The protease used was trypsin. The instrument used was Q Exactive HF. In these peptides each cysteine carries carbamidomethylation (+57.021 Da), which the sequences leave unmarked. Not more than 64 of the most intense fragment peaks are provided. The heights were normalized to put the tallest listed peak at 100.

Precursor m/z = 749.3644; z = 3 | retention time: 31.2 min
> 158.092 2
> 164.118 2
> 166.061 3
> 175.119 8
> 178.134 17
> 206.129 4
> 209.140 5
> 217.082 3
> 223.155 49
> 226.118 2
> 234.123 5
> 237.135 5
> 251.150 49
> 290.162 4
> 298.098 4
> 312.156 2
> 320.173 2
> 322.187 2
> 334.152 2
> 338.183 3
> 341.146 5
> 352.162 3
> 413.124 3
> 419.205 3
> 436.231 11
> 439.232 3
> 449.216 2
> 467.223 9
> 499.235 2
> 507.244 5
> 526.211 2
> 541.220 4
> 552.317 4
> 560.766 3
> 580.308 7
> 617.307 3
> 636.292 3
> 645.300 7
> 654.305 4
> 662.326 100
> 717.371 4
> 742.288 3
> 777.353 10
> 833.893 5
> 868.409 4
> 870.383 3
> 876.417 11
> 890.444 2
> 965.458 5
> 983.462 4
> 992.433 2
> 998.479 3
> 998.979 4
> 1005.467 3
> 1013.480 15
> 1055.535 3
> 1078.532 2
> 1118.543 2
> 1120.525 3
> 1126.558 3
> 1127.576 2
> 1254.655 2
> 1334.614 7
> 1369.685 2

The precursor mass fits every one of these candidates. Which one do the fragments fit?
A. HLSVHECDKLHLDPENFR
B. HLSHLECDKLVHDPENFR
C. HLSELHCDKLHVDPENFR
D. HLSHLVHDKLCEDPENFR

C, sequence HLSELHCDKLHVDPENFR. Matches among the b and y ions: 9 for A, 18 for B, 23 for C and 9 for D.

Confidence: 99%
Marked peaks: {"y1-17": 158.092, "y1": 175.119, "internal HV-28": 209.140, "internal SE": 217.082, "a2": 223.155, "internal HV": 237.135, "b2": 251.150, "internal HC": 298.098, "internal VDP": 312.156, "b3-18": 320.173, "y2": 322.187, "b3": 338.183, "internal PEN": 341.146, "internal HVD": 352.162, "internal HCD": 413.124, "y3-17": 419.205, "y3": 436.231, "a4": 439.232, "b4-18": 449.216, "b4": 467.223, "y8^2+": 507.244, "internal LHCD": 526.211, "internal HCDK": 541.220, "a5": 552.317, "b9^2+": 560.766, "b5": 580.308, "b10^2+": 617.307, "y5-17": 645.300, "y5": 662.326, "b6": 717.371, "y6": 777.353, "y13^2+": 833.893, "y7": 876.417, "y14^2+": 890.444, "b8": 992.433, "y16^2+": 998.479, "y16^2+ 13C": 998.979, "y8": 1013.480, "b9": 1120.525, "y9": 1126.558, "y10": 1254.655, "y11": 1369.685}